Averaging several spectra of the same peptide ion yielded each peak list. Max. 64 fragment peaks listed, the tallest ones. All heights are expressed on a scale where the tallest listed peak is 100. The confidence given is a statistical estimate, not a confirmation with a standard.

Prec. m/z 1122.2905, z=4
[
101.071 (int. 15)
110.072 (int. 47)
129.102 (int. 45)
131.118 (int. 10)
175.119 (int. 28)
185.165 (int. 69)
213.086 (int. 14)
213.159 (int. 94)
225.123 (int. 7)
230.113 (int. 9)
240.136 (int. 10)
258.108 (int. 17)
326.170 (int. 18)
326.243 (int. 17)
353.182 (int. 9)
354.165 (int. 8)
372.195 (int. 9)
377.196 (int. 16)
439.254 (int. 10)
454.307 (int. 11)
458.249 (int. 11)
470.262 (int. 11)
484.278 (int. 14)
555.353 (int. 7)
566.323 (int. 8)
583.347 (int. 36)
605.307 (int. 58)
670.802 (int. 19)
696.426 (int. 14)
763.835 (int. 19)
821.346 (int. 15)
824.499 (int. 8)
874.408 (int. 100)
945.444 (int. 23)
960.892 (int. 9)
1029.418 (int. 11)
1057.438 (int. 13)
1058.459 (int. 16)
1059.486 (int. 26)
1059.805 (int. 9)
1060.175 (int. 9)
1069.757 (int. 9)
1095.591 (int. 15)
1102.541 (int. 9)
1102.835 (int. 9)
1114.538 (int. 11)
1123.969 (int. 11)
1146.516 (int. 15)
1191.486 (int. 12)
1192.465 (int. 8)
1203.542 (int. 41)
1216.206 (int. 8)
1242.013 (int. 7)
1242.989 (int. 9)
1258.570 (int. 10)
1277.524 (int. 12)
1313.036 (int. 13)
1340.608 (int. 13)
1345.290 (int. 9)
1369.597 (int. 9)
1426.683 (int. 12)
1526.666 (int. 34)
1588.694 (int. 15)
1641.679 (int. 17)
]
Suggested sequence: LVIQELQQTEKPDIIIAATHMGHYDN(deam)GEHGSNAPGDVEMAR
Estimated confidence: 99%
Also possible: none found
Molecular formula: C191H301N55O66S2
Explained intensity: 76%
Order not fixed by the main ion series: L1-V2, Q8-K11, P12-I15, H20-M21, G22-D25, G27-E28, P34-D36, V37-E38, M39-A40
Marked peaks: 101.071: Imm-Q, 110.072: Imm-H, 175.119: y1, 185.165: a2, 213.086: int. PD, 213.159: b2, 230.113: int. QT, 258.108: int. QE, 326.170: int. PDI, 326.243: b3, 377.196: y3, 439.254: int. PDII, 454.307: b4, 470.262: int. VIQE, 484.278: int. IQEL, 555.353: a5, 566.323: b5-17, 583.347: b5, 605.307: y5, 670.802: y13^2, 696.426: b6, 763.835: y15^2, 821.346: y16^2, 824.499: b7, 874.408: y8, 945.444: y9, 1057.438: y20^2, 1059.486: y10, 1146.516: y11, 1191.486: y22^2, 1203.542: y12, 1242.013: y23^2, 1277.524: y24^2, 1313.036: y25^2, 1340.608: y13, 1369.597: y26^2, 1526.666: y15, 1588.694: y30^2, 1641.679: y16

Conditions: Sample source (organism): Escherichia coli. Fragmented using HCD.